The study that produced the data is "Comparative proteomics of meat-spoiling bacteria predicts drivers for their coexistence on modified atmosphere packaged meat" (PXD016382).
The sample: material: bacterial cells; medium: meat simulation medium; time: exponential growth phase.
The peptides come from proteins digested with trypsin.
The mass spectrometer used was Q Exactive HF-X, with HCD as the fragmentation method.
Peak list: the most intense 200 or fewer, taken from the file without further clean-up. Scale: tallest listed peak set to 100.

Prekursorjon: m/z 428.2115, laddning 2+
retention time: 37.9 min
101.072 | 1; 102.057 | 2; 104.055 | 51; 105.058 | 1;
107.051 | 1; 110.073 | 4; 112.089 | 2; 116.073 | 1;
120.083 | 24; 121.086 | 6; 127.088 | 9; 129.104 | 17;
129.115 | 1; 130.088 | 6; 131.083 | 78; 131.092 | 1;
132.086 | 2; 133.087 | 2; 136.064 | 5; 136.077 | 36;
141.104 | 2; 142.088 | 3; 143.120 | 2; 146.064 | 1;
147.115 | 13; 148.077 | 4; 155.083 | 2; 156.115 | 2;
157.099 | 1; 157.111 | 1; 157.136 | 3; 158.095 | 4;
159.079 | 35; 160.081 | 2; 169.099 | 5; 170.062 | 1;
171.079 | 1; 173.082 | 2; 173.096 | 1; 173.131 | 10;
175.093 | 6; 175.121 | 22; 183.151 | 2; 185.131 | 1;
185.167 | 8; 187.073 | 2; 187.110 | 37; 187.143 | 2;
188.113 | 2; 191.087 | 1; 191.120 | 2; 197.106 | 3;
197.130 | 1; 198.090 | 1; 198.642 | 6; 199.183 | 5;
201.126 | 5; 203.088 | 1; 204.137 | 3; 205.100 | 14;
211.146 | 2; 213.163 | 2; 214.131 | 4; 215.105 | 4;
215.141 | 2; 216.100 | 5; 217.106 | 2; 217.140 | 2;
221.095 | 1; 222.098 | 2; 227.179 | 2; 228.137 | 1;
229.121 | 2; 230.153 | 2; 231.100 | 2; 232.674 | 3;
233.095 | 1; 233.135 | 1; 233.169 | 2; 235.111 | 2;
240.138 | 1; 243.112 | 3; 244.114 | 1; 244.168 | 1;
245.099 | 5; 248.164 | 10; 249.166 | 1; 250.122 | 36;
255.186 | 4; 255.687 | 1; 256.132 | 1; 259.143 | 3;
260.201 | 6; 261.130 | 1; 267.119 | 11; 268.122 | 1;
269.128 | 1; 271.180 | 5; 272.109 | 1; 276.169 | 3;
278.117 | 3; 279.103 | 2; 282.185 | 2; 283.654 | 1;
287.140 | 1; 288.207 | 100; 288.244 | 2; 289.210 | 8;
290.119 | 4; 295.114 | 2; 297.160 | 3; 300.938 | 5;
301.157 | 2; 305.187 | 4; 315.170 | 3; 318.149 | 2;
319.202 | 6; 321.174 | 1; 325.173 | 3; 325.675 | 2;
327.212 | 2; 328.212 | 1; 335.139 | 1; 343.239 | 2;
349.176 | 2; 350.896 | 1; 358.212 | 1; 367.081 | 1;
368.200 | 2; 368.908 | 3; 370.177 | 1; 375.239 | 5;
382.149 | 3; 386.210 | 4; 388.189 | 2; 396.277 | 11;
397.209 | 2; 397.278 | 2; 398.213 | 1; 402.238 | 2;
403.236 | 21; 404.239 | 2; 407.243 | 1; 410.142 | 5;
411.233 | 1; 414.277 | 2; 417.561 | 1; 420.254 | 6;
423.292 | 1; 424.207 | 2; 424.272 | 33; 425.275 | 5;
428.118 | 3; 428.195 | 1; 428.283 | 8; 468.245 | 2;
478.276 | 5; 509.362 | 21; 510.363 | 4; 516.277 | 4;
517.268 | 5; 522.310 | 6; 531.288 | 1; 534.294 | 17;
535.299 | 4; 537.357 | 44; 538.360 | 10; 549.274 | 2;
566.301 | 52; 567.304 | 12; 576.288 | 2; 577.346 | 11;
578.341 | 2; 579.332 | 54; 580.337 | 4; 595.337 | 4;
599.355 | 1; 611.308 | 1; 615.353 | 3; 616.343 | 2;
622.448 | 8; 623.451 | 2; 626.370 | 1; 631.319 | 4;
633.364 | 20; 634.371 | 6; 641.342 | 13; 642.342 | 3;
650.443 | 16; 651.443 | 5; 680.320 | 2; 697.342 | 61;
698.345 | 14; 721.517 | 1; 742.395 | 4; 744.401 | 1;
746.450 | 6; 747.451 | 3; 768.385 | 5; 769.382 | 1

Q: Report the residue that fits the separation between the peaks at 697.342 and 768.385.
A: Taking the difference yields 71.043, in agreement with alanine (A), residue mass 71.037.

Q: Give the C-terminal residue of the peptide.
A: R (arginine).

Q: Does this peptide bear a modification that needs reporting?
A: None.

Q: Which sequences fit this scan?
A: SAMYDLR
Confidence in the match: almost certain

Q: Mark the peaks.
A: M immonium (104.06) | M immonium isotope (105.06) | R-NH3 immonium (112.09) | R immonium (129.12) | a2 (131.08) | a2 isotope (132.09) | Y immonium (136.08) | y1-H2O (157.11) | y1-NH3 (158.10) | b2 (159.08) | b2 isotope (160.08) | internal AM-CO (175.09) | y1 (175.12) | internal DL-CO (201.13) | internal AM (203.09) | internal DL (229.12) | internal MY-CO (267.12) | internal MY-CO isotope (268.12) | y2-NH3 (271.18) | b3-H2O (272.11) | internal YD (279.10) | y4++ (283.65) | y2 (288.21) | y2 isotope (289.21) | b3 (290.12) | internal MY (295.11) | y5++ (349.18) | y3-NH3 (386.21) | y3 (403.24) | y3 isotope (404.24) | internal MYD (410.14) | y4-NH3 (549.27) | y4 (566.30) | y4 isotope (567.30) | y5-NH3 (680.32) | y5 (697.34) | y5 isotope (698.35) | y6 (768.39) | y6 isotope (769.38)
Likely co-fragmented peptide: GRPIIIVNTATK/3 at m/z 428.27, with y1 (147.12) | b2 (214.13) | y2 (248.16) | y3 (319.20) | b4 (424.27) | y5 (534.29) | b5 (537.36) | y6 (633.36) | b6 (650.44) | y7 (746.45)